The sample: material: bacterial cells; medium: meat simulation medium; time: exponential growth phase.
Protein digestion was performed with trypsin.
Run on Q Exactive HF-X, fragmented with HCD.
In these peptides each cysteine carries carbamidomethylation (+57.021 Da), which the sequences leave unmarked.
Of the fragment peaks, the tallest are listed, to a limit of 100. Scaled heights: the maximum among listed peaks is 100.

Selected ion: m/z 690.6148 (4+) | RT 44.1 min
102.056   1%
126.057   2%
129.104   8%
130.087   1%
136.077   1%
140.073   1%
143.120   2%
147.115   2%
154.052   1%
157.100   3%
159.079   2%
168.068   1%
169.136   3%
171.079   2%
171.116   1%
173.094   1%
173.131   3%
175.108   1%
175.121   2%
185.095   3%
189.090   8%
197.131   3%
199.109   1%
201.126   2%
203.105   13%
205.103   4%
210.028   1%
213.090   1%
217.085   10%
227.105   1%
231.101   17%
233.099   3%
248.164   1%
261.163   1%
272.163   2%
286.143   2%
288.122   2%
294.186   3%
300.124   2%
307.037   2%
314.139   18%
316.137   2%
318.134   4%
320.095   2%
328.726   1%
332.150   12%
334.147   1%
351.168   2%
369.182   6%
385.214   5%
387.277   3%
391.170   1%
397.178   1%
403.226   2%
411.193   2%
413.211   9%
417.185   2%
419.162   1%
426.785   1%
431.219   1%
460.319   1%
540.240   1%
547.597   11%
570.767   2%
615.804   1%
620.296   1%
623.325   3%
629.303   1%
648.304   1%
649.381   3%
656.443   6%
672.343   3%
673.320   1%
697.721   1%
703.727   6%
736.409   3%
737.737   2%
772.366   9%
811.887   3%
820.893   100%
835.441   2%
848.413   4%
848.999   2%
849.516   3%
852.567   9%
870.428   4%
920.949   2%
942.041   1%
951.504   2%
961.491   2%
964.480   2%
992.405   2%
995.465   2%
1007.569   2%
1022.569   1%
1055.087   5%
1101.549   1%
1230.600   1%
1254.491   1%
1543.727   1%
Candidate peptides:
* SETMTTPEGEPHTAHTTVPVPVIVTK | 0.90
Modifications: none; Molecular formula: C120H195N31O41S; Precursor mass error: +16.4 ppm; Intensity explained: 17%; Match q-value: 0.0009; Neutral mass: 2758.430 Da; Cleavage: one end was not made by the enzyme; Residues whose order the peaks leave open: S1-E2, M4-T6, P7-E8, G9-E10, P11-V18, P19-V20, P21-V22, I23-V24
Fragment ions: imm(E) 102.056, y1-18 129.104, y1-17 130.087, y1 147.115, a2 189.090, b2 217.085, y2 248.164, b3-18 300.124, b3 318.134, y6(2+) 328.726, y8(2+) 426.785, y4 460.319, y6 656.443, y20(3+) 703.727, y16(2+) 848.999, y8 852.567, y18(2+) 942.041, y20(2+) 1055.087